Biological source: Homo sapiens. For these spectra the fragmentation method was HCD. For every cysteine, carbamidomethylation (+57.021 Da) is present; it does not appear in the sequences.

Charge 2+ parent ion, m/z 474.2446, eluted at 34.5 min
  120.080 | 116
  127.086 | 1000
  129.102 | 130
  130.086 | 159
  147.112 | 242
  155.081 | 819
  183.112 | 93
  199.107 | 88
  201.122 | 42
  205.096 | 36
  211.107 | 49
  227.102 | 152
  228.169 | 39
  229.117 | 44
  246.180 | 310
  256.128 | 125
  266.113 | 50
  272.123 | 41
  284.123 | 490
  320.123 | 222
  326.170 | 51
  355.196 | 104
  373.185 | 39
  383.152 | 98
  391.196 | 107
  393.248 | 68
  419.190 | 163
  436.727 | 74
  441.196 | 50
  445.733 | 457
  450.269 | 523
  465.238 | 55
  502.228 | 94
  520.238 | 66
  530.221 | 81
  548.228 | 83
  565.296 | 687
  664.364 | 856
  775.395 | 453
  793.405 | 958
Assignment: GPEVDGFVK
Confidence in the match: 0.99
Alternative assignments: n/a
Mods: none | Mass error: -1.4 ppm | Share of listed intensity explained: 92% | Bonds covered: 8 of 8 | Protein match: Secretagogin (SCGN, O76038) | Protein positions: 219-227 | Organism: Homo sapiens | Observed mass: 946.475 Da
Ions assigned: 120.080 -> imm F, 127.086 -> a2, 129.102 -> y1-H2O, 130.086 -> y1-NH3, 147.112 -> y1, 155.081 -> b2, 199.107 -> int(PE-CO), 201.122 -> int(EV-CO), 205.096 -> int(GF), 211.107 -> int(EV-H2O), 227.102 -> int(PE), 228.169 -> y2-H2O, 229.117 -> int(EV), 246.180 -> y2, 256.128 -> a3, 266.113 -> b3-H2O, 272.123 -> int(VDG), 284.123 -> b3, 320.123 -> int(DGF), 326.170 -> int(PEV), 393.248 -> y3, 419.190 -> int(VDGF), 436.727 -> y8-H2O++, 441.196 -> int(PEVD), 445.733 -> y8++, 450.269 -> y4, 465.238 -> precursor-H2O++, 565.296 -> y5, 664.364 -> y6, 775.395 -> y7-H2O, 793.405 -> y7